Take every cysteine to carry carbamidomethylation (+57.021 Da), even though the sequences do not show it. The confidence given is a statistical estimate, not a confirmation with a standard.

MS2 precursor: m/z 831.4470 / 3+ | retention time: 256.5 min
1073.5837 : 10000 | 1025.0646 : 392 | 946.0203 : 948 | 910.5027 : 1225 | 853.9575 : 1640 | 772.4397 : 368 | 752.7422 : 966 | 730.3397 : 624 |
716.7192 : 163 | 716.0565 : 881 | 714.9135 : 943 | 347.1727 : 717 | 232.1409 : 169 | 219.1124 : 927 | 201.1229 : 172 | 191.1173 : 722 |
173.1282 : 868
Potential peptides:
- FAQPGTALYDLGASLGAVTQSLRR	0.90
Formula: C110H178N32O34
Precursor error: +0.3 ppm
Explained intensity: 91%
Cleavages seen: 8 of 23
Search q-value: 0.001
Source protein: Carboxy-S-adenosyl-L-methionine synthase (cmoA, Q88MX7)
Protein positions: 54-77
Order taken from the database: F1-A2, G5-T6, L11-R24
Identified fragments: 173.1282 (int(SL-CO)); 191.1173 (a2); 201.1229 (int(SL)); 219.1124 (b2); 347.1727 (b3); 714.9135 (y14^2+); 716.0565 (y21^3+); 772.4397 (y15^2+); 853.9575 (y16^2+); 910.5027 (y17^2+); 946.0203 (y18^2+); 1025.0646 (y20^2+); 1073.5837 (y21^2+)

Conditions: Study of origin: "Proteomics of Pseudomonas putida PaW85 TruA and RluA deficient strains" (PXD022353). Species sampled: Pseudomonas putida KT2440. Conditions of this sample: strain: PaW85 (KT2440 isogenic); material: whole cells; genotype: rluA deletion; medium: M9 glucose + casamino acids; time: mid-log phase. The enzyme used for digestion was trypsin. These spectra were measured on LTQ Orbitrap XL.